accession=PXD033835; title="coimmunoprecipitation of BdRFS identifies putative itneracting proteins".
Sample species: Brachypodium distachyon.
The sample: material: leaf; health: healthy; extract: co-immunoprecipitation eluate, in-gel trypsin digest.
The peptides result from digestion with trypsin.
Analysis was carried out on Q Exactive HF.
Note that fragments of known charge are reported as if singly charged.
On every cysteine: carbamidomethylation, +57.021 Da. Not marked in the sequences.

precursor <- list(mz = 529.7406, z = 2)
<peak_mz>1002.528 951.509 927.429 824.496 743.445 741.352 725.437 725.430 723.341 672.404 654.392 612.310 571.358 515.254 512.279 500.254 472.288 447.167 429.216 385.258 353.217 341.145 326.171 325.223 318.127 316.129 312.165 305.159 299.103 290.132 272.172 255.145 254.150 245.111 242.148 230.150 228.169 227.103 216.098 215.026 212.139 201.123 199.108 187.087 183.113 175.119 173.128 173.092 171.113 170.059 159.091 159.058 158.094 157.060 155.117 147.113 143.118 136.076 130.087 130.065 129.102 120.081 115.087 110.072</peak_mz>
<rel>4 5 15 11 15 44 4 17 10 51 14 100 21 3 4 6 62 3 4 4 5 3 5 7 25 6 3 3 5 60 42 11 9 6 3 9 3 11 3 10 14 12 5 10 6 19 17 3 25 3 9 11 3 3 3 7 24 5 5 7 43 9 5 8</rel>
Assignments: 175.119 y1 +R, 272.172 y2 +P, 515.254 y4 +NE, 612.310 y5 +P, 741.352 y6 +E, 927.429 y7 +W, 318.127 b2 +MW, 447.167 b3 +E, 158.094 y1-NH3, 255.145 y2-NH3, 723.341 y6-H2O, 290.132 a2, 341.145 EPN internal, 159.091 immonium W
Ranked matches:
  MWEPNEPR - 0.99
Modifications: none
Chemical formula: C46H67N13O14S
Theoretical neutral mass: 1057.4651 Da
Error: +1.4 ppm
Backbone bonds with an ion: 6 of 7
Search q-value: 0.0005
Species: Brachypodium distachyon
Observed mass: 1057.467 Da
Residues whose order the peaks leave open: N5-E6